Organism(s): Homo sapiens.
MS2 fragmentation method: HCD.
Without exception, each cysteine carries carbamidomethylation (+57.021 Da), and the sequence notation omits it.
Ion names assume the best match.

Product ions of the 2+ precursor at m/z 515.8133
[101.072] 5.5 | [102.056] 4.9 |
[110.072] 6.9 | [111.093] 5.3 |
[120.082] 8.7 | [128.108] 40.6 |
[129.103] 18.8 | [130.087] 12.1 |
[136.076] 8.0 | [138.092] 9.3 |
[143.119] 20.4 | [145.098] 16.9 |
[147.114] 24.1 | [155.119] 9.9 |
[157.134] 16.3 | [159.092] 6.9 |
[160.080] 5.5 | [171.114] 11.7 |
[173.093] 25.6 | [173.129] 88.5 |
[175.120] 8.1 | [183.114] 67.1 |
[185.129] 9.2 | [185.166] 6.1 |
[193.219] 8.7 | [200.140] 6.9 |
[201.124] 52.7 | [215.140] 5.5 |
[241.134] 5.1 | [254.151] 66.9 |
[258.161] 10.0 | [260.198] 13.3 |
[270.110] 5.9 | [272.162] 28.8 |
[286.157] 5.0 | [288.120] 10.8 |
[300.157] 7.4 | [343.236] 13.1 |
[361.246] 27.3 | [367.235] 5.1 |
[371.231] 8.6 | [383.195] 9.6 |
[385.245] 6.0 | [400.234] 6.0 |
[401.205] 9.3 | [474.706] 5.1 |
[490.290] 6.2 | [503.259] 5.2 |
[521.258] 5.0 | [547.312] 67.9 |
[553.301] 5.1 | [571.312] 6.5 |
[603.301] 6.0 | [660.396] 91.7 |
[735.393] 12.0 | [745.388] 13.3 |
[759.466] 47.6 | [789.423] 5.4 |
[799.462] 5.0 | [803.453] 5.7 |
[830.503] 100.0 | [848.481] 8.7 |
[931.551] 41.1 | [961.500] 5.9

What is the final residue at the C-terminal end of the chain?
That is lysine (K).

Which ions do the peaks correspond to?
mz,ion
147.114,y1
260.198,y2
361.246,y3
490.290,y4
547.312,y5
660.396,y6
759.466,y7
830.503,y8
931.551,y9
201.124,b2
272.162,b3
371.231,b4
129.103,y1-H2O
130.087,y1-NH3
343.236,y3-H2O
183.114,b2-H2O
254.151,b3-H2O
173.129,a2
143.119,int(AV-CO)
145.098,int(TA-CO)
171.114,int(AV)
173.093,int(TA)
215.140,int(TL)
270.110,int(GET-H2O)
288.120,int(GET)
300.157,int(LGE)
385.245,int(TAVL)
401.205,int(LGET)
102.056,Imm-E

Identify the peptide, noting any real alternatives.
  VTAVLGETLK (confident)

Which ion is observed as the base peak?
The ion observed at m/z 830.503 is y8. It represents the last 8 residues (AVLGETLK), charge 1+.

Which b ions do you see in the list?
b2, b3 and b4.

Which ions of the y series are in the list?
y1, y2, y3, y4, y5, y6, y7, y8 and y9.

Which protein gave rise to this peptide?
Polymeric immunoglobulin receptor (PIGR, P01833), residues 470 to 479.